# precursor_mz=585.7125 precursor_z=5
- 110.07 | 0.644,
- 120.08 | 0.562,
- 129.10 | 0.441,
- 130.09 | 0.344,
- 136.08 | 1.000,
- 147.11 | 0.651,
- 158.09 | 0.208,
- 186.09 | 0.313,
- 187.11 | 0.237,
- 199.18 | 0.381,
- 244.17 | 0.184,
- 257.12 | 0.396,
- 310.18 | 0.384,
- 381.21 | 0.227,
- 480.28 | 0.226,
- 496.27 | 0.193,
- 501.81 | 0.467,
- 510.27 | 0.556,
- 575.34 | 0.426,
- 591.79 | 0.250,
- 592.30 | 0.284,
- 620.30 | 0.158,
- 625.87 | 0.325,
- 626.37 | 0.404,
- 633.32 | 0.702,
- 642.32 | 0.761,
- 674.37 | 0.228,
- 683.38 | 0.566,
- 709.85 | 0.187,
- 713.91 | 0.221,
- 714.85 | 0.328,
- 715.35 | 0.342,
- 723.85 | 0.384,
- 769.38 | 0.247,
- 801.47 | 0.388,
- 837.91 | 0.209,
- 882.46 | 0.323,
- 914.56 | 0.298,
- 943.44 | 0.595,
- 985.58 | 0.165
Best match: ISRAPDELHYTYLDTFGRPVIVAYK
P(correct): 0.99
Monoisotopic mass: 2923.5232 Da; Share of listed intensity explained: 75%; Bonds covered: 14 of 24; Protein match: Dolichyl-diphosphooligosaccharide--protein glycosyltransferase subunit 1 (RPN1, P04843); Taxon: Homo sapiens; Neutral mass: 2923.526 Da
Ions assigned: imm(H) 110.07, imm(F) 120.08, y1-H2O 129.10, y1-NH3 130.09, imm(Y) 136.08, y1 147.11, y2 310.18, y3 381.21, y4 480.28, y9^2 501.81, b9^2 510.27, y10^2 575.34, b10^2 591.79, b10^2 isotope 592.30, y11^2 625.87, y11^2 isotope 626.37, b11-H2O^2 633.32, b11^2 642.32, y12-H2O^2 674.37, y12^2 683.38, b12-H2O^2 714.85, b12-NH3^2 715.35, b12^2 723.85, b7 769.38, b14^2 837.91, b8 882.46, y9-NH3 985.58

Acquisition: Sample organism: Homo sapiens. Conditions of this sample: method: Q Exactive, LC-MS/MS. Peptide fragmentation: HCD.